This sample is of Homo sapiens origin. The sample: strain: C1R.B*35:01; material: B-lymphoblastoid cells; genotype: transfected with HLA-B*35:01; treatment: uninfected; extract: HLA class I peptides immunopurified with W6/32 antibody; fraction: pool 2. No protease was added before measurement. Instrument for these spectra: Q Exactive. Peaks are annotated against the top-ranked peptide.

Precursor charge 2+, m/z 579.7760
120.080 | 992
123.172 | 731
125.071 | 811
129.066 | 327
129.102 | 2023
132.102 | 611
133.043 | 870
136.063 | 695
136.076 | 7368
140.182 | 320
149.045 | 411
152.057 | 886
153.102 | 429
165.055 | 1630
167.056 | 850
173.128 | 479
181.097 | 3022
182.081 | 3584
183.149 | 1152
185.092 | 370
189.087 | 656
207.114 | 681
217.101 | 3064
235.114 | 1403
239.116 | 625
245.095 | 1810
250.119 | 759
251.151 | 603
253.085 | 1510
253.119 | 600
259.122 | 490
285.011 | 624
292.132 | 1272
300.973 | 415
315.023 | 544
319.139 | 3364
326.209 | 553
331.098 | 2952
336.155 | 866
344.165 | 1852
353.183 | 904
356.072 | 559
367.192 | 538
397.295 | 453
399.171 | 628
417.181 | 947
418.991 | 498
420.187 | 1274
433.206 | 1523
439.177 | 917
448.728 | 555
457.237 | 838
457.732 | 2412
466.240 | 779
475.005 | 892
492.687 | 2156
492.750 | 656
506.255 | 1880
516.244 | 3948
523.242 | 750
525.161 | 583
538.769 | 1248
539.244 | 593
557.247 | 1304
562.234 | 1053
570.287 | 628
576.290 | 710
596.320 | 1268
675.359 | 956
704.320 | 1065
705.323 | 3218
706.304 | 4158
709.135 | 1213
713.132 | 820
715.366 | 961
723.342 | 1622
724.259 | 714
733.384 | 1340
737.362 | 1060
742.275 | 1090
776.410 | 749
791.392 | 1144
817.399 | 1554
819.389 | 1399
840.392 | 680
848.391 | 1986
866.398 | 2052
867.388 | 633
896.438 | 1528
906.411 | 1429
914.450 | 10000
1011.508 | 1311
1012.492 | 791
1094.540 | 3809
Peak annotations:
y1 +Y 182.081
y2 +H 319.139
y3 +T 420.187
y4 +H 557.247
y5 +F 704.320
y6 +L 817.399
y7 +P 914.450
y7^2 457.732
y8 +P 1011.508
y8^2 506.255
b2 +M[+15.9949]P 245.095
y4-H2O 539.244
y7-H2O 896.438
y7-H2O^2 448.728
b2-CH4SO 181.097
b6-CH4SO 675.359
b7-CH4SO 776.410
a2 217.101
internal FHTH 523.242
internal PLFHT 596.320
F immonium 120.080
Y immonium 136.076
Top candidate: M[+15.9949]PPLFHTHY, 0.99
PTMs: oxidation on M1; Mass error: +4.0 ppm; Share of listed intensity explained: 39%; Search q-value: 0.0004; Precursor neutral mass: 1157.537 Da; Order not fixed by the main ion series: none